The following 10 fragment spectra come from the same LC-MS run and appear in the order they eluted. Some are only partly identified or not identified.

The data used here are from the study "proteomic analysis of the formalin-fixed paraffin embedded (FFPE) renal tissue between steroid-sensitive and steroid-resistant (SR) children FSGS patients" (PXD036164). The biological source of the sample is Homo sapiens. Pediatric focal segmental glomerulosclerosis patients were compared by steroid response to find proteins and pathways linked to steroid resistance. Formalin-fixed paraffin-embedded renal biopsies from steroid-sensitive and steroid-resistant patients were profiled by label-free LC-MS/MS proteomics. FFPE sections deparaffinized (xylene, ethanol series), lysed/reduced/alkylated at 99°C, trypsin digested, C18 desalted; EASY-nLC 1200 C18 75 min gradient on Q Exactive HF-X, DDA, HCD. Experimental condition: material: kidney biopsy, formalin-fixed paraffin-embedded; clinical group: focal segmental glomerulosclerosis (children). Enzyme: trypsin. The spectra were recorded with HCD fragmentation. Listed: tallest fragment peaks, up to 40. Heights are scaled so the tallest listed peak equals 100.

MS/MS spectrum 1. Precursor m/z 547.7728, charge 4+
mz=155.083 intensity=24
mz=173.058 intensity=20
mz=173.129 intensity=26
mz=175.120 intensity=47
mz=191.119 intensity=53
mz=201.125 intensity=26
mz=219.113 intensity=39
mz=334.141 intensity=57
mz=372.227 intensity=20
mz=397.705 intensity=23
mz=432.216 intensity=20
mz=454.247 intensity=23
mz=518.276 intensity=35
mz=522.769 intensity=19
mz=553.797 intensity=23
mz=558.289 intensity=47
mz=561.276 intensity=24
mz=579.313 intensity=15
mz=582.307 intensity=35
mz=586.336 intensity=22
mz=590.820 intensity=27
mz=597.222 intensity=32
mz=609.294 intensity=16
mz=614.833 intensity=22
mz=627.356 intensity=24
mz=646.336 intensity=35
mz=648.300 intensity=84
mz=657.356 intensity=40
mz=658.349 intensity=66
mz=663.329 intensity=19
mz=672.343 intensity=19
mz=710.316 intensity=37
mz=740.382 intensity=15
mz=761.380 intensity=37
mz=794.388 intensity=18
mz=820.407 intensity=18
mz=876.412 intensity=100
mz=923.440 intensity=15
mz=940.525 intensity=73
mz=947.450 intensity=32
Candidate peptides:
- HESENLYSIAC[Carbamidomethyl]DK[Methyl]PQQVR - 30%
- HESENLYSIAC[Carbamidomethyl]D[Methyl]KPQQVR - 10%
Localization is not certain.
Fragment annotation for the first candidate:
  175.120 y1
  627.356 y5
  522.769 y8++
  558.289 y9++
  614.833 y10++
  658.349 y11++
  597.222 b5
  710.316 b6

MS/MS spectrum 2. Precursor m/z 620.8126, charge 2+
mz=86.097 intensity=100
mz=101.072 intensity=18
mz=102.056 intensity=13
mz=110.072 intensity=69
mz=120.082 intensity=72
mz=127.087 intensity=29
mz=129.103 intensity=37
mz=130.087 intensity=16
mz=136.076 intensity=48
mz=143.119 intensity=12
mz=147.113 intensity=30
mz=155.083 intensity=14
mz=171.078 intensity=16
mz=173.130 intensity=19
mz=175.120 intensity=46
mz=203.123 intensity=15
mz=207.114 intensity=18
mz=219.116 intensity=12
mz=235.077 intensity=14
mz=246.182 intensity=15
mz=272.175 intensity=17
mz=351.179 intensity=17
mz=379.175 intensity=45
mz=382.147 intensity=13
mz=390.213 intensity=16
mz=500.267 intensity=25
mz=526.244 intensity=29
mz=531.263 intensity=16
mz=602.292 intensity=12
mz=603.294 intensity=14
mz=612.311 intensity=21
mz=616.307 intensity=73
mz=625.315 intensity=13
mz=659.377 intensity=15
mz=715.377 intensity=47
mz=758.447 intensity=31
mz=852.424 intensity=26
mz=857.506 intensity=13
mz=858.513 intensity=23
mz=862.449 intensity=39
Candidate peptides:
- [Formyl]-VNHFVPEAGSR - 85%
Mods: formylation on the N-terminus | Formula: C54H81N17O17 | Precursor mass error: +8.9 ppm | Backbone bonds with an ion: 5 of 10 | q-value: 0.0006 | Stretches of unproven order: V1-H3, P6-E7, A8-S10
Fragment annotation:
  175.120 y1
  390.213 y4
  616.307 y6
  715.377 y7
  862.449 y8
  379.175 b3
  526.244 b4
  625.315 b5
  351.179 a3
  102.056 E immonium
  110.072 H immonium
  120.082 F immonium

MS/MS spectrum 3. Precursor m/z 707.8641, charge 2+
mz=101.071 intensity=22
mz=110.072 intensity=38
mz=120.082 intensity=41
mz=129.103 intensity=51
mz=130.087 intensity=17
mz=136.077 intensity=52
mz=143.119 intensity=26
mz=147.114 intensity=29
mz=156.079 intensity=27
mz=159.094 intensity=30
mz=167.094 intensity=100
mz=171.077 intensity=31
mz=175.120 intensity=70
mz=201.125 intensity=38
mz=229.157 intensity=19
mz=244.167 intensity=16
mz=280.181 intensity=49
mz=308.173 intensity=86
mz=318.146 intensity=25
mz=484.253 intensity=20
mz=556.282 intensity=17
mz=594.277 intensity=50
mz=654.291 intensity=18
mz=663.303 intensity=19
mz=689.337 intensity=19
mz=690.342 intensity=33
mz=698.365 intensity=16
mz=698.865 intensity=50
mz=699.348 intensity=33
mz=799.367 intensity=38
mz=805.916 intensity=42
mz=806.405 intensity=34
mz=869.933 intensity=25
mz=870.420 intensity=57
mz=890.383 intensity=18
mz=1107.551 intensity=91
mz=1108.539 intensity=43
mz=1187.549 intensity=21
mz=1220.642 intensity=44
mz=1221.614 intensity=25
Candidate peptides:
- H[Carbamidomethyl]LGFQSAEEALR - 35%
Fragment annotation:
  175.120 y1
  1107.551 y10
  1220.642 y11
  308.173 b2
  167.094 a1
  280.181 a2
  698.865 precursor-H2O++
  699.348 precursor-NH3++
  101.071 Q immonium
  110.072 H immonium
  120.082 F immonium

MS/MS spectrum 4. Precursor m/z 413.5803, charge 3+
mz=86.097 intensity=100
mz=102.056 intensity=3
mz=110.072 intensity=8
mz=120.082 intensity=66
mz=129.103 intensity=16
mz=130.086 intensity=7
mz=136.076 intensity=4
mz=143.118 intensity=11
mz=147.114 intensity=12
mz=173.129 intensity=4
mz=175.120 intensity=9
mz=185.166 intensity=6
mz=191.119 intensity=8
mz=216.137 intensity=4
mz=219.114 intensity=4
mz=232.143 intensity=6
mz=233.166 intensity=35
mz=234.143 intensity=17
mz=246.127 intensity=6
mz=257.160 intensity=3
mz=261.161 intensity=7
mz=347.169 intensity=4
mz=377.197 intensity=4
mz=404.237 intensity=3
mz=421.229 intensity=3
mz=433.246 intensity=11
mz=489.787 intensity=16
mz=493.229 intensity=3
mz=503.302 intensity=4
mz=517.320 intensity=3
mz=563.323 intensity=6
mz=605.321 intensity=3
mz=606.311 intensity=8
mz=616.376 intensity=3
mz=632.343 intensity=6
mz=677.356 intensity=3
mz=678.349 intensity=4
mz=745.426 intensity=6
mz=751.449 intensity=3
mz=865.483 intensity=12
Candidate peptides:
- LFIGGKFVE[Methyl]SK - 70%
- LFIGGK[Methyl]FVESK - 20%
Localization is not certain.
Fragment annotation for the first candidate:
  147.114 y1
  234.143 y2
  865.483 y8
  433.246 y8++
  489.787 y9++
  563.323 y10++
  261.161 b2
  129.103 y1-H2O
  130.086 y1-NH3
  216.137 y2-H2O
  606.311 y5-NH3
  233.166 a2
  86.097 L/I immonium
  120.082 F immonium

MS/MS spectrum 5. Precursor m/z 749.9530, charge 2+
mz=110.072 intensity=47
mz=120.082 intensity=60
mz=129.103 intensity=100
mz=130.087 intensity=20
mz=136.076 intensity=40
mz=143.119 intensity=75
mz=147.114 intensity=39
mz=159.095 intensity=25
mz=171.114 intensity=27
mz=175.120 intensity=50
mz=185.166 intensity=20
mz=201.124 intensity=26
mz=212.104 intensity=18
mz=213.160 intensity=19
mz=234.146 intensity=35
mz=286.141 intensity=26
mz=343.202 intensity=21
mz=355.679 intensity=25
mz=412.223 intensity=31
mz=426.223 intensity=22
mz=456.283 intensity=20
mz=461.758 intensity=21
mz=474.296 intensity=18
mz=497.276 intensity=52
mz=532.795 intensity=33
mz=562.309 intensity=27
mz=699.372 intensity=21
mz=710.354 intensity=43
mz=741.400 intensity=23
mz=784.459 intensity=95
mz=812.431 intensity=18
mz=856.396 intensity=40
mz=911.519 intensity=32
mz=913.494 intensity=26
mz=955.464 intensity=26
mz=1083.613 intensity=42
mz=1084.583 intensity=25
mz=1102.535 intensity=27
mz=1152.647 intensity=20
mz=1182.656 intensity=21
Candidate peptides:
- AK[Methyl]EIGADLVLQISK - 65%
- AKE[Methyl]IGADLVLQISK - 20%
Localization is not certain.
Fragment annotation for the first candidate:
  147.114 y1
  234.146 y2
  343.202 b3
  456.283 b4
  699.372 b7
  911.519 b9
  129.103 y1-H2O
  130.087 y1-NH3

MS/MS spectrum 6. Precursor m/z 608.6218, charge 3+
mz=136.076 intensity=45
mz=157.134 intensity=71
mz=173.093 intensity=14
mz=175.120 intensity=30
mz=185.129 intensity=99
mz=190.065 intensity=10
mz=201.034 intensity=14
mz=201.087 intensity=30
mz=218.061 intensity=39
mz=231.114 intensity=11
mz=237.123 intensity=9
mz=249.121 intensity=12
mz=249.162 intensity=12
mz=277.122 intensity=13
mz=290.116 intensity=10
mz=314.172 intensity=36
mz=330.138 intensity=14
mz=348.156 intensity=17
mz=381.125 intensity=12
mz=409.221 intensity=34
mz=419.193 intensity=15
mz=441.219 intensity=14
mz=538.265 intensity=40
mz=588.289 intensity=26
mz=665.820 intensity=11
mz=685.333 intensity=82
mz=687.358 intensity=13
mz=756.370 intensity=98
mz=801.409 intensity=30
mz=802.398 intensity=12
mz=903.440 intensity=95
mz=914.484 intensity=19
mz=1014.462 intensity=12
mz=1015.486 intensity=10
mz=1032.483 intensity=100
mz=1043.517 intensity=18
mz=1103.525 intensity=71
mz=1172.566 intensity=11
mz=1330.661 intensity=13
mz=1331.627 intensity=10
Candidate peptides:
- GC[Carbamidomethyl]YLSAEELNVFHER - 99%
Mods: carbamidomethylation on C2 | Formula: C79H118N22O26S | Precursor mass error: +7.0 ppm | Backbone bonds with an ion: 11 of 14 | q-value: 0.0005 | Cleavage: one end was not made by the enzyme | Stretches of unproven order: G1-C2, S5-A6, H13-E14
Fragment annotation:
  175.120 y1
  441.219 y3
  588.289 y4
  687.358 y5
  801.409 y6
  914.484 y7
  1043.517 y8
  1172.566 y9
  1330.661 y11
  665.820 y11++
  218.061 b2
  381.125 b3
  190.065 a2
  136.076 Y immonium

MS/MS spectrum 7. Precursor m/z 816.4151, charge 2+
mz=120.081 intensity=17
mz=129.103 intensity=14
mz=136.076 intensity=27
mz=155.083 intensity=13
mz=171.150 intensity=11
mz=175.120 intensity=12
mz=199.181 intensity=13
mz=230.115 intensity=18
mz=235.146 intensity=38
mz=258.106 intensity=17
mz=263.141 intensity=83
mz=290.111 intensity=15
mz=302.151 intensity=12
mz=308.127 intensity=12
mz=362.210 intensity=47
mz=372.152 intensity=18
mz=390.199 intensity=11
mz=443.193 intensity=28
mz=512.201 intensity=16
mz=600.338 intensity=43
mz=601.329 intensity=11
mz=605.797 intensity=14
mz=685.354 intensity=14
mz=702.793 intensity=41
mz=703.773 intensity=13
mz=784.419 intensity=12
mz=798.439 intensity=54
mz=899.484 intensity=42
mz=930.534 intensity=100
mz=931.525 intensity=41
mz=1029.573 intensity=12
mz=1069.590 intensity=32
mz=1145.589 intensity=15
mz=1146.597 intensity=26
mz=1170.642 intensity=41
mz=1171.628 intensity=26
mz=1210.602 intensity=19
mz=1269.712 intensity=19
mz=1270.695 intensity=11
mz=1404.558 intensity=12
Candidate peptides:
- [Carbamidomethyl]-AENAC[Carbamidomethyl]VPPFTIEVK - 30%
- AE[Carbamidomethyl]NAC[Carbamidomethyl]VPPFTIEVK - 10%
Localization is not certain.
Fragment annotation for the first candidate:
  930.534 y8
  258.106 b2
  372.152 b3
  443.193 b4
  129.103 y1-H2O
  1171.628 y10-H2O
  230.115 a2
  362.210 FTI internal
  685.354 PPFTIE internal
  120.081 F immonium

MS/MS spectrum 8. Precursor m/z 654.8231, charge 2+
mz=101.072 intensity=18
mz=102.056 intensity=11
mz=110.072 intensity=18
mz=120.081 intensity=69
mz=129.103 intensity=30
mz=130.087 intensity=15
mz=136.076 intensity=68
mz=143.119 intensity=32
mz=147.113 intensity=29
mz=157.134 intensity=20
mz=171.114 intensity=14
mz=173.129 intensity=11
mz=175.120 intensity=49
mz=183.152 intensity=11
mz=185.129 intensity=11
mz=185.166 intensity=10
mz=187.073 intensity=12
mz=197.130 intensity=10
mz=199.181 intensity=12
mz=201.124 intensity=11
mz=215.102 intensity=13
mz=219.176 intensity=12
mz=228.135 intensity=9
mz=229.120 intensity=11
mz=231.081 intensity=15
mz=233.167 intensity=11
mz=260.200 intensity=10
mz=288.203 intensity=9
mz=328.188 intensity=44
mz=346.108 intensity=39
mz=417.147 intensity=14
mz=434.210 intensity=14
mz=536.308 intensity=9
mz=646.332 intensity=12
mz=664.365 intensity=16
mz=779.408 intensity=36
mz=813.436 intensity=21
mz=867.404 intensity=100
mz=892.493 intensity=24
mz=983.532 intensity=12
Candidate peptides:
- [Formyl]-MADALDNYVIR - 85%
Mods: formylation on the N-terminus | Formula: C56H89N15O19S | Precursor mass error: +10.4 ppm | Backbone bonds with an ion: 6 of 10 | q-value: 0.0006 | Stretches of unproven order: M1-A2, D6-V9
Fragment annotation:
  175.120 y1
  288.203 y2
  779.408 y6
  892.493 y7
  231.081 b2
  346.108 b3
  417.147 b4
  136.076 Y immonium

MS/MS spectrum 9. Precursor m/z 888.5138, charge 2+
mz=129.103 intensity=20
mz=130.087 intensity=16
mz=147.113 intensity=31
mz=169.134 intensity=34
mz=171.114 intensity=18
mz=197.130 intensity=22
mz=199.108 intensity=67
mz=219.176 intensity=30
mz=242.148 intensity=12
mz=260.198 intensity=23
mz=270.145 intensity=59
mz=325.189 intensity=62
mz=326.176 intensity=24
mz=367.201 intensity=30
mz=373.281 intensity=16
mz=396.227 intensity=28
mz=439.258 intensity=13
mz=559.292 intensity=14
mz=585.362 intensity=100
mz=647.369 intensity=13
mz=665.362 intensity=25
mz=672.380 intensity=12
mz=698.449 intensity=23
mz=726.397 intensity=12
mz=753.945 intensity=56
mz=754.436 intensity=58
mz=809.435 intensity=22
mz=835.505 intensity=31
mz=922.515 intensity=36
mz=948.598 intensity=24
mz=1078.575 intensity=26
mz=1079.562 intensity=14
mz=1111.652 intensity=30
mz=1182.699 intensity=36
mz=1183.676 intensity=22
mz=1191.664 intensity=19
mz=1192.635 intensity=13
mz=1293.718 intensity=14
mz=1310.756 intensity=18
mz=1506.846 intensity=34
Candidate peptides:
- [Formyl]-GLAPVQAYLHIPDIIK - 85%
Mods: formylation on the N-terminus | Formula: C84H134N20O22 | Precursor mass error: +8.4 ppm | Backbone bonds with an ion: 13 of 15 | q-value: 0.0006 | Stretches of unproven order: G1-L2, P12-D13
Fragment annotation:
  147.113 y1
  260.198 y2
  373.281 y3
  585.362 y5
  698.449 y6
  835.505 y7
  948.598 y8
  1111.652 y9
  1182.699 y10
  1310.756 y11
  753.945 y13++
  199.108 b2
  270.145 b3
  367.201 b4
  665.362 b7
  1078.575 b10
  1191.664 b11
  129.103 y1-H2O
  130.087 y1-NH3
  1293.718 y11-NH3
  647.369 y11-NH3++
  171.114 a2
  242.148 a3
  169.134 PV-CO internal
  197.130 PV internal
  325.189 PVQ internal
  396.227 APVQ internal
  439.258 IPDI internal
  559.292 PVQAY internal

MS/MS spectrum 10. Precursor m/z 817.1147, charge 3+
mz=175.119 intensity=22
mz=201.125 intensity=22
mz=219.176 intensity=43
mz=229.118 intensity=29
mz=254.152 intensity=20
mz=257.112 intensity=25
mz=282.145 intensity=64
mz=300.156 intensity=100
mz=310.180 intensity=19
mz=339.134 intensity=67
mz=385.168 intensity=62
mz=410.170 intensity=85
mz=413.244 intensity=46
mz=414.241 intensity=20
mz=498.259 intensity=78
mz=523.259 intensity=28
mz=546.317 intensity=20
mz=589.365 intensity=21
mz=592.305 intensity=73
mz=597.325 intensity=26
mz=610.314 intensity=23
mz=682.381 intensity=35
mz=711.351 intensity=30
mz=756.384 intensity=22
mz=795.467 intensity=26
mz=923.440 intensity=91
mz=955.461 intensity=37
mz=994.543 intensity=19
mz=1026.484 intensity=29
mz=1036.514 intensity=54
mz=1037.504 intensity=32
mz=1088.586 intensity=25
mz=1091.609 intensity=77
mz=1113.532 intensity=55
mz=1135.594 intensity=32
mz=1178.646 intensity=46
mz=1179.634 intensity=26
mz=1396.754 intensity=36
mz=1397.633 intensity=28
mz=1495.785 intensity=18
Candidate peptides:
- [Formyl]-ISALQSAGVVVSMSPAQLGTTIYK - 40%
Fragment annotation:
  310.180 y2
  682.381 y6
  795.467 y7
  994.543 y9
  1091.609 y10
  546.317 y10++
  1178.646 y11
  1495.785 y14
  229.118 b2
  300.156 b3
  413.244 b4
  756.384 b8
  282.145 b3-H2O
  610.314 b6-H2O
  201.125 a2